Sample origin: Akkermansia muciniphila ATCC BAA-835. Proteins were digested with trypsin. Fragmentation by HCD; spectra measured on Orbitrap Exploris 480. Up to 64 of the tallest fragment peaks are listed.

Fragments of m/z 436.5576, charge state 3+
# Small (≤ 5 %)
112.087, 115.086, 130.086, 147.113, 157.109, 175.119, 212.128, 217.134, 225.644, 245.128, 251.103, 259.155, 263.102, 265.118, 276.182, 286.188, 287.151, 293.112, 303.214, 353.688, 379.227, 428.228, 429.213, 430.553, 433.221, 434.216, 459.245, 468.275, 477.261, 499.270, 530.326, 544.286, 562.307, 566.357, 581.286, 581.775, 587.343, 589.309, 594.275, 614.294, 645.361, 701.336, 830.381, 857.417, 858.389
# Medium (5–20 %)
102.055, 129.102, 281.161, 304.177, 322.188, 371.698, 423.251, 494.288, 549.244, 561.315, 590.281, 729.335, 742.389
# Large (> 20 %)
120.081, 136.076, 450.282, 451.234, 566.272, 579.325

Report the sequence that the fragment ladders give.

The 3+ precursor at m/z 436.5576 corresponds to a neutral mass of 1306.651 Da.

y ladder as read from the C-terminus, with water plus a proton (19.018) as the base:
y1 147.113: +128.095 = K
y2 303.214: +156.101 = R
y3 450.282: +147.068 = F
y4 579.325: +129.043 = E
y5 742.389: +163.064 = Y
y6 857.417: +115.028 = D
From the last y ion to the whole peptide (MH+): 450.24 = a gap, left open

The b series is read from the N-terminus and starts from a proton (1.007):
b2 304.177: +303.170 = a gap that fits F + R (order open)
b4 566.272: +262.095 = a gap that fits D + F, or M + M (order open)
b5 729.335: +163.063 = Y

Given the precursor mass, the b ion at 304.177 and the y ion at 857.417 break bonds that are 147.07 apart: F

From these steps alone: (303.170 Da)FDYEFRK.

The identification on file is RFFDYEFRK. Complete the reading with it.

303.170 = RF (calculated 303.170)
Its calculated mass is 1306.646 Da, and the precursor gives 1306.651.

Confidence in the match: 0.99
Interpreted peaks: 102.055 imm(E) | 112.087 imm(R-NH3) | 120.081 imm(F) | 129.102 y1-H2O | 130.086 y1-NH3 | 136.076 imm(Y) | 147.113 y1 | 217.134 y3-NH3++ | 225.644 y3++ | 263.102 FD internal | 265.118 YE-CO internal | 276.182 a2 | 281.161 y4-H2O++ | 286.188 y2-NH3 | 287.151 b2-NH3 | 293.112 YE internal | 303.214 y2 | 304.177 b2 | 371.698 y5++ | 423.251 a3 | 429.213 y6++ | 430.553 precursor-H2O+++ | 433.221 EFR internal | 434.216 b3-NH3 | 450.282 y3 | 549.244 b4-NH3 | 561.315 y4-H2O | 566.272 b4 | 579.325 y4 | 701.336 a5 | 729.335 b5 | 742.389 y5 | 857.417 y6